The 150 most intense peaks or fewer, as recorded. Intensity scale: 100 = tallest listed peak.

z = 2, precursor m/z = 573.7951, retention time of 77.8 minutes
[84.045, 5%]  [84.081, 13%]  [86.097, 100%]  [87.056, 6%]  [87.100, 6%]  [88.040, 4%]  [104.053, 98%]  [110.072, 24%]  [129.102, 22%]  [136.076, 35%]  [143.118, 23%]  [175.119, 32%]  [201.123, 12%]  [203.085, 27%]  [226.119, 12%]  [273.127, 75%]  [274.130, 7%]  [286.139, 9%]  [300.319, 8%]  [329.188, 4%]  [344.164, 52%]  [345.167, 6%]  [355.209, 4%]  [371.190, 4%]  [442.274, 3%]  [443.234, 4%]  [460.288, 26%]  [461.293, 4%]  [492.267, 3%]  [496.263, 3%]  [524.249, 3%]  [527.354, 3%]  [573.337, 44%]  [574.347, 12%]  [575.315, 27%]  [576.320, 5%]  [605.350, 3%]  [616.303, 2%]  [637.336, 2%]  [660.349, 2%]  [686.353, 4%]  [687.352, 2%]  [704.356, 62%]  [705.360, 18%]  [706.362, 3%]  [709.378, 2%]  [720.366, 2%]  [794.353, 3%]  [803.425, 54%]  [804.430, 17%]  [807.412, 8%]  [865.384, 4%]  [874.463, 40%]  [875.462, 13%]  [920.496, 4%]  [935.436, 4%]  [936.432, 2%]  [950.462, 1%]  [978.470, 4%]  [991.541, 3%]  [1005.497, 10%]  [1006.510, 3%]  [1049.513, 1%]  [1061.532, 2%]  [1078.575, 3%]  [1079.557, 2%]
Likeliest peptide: [Acetyl]-VMAVEDSVVR (near certain, 99%)
Calculated mass: 1145.5751 Da | Explained intensity: 56% | Source protein: Kinesin-like protein KIF18B (Kif18b, Q6PFD6) | Protein positions: 2-11 | Taxon: Mus musculus | Stretches of unproven order: E5-D6, S7-V9
Interpreted peaks: 175.119 -> y1 | 460.288 -> y4 | 704.356 -> y6 | 803.425 -> y7 | 874.463 -> y8 | 1005.497 -> y9 | 273.127 -> b2 | 344.164 -> b3 | 443.234 -> b4 | 442.274 -> y4-H2O | 686.353 -> y6-H2O | 203.085 -> int. MA | 84.045 -> imm. E-H2O | 88.040 -> imm. D | 104.053 -> imm. M | 274.130 -> b2 isotope | 345.167 -> b3 isotope | 461.293 -> y4 isotope | 687.352 -> y6-H2O isotope | 705.360 -> y6 isotope | 706.362 -> y6 2nd isotope | 804.430 -> y7 isotope | 875.462 -> y8 isotope
Apparently also in the isolation window: VADALANAAGHLDDLPGALSALSDLHAHK, 5+, precursor 573.50. Ions: 286.139 -> b3 | 355.209 -> y3 | 492.267 -> y4 | 605.350 -> y5 | 807.412 -> y7 | 920.496 -> y8

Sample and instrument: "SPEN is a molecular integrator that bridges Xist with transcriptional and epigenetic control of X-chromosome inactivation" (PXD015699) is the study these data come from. Sample organism: Mus musculus. The proteins were cleaved with trypsin. Peptides were fragmented with HCD and the spectra were recorded on Q Exactive HF-X.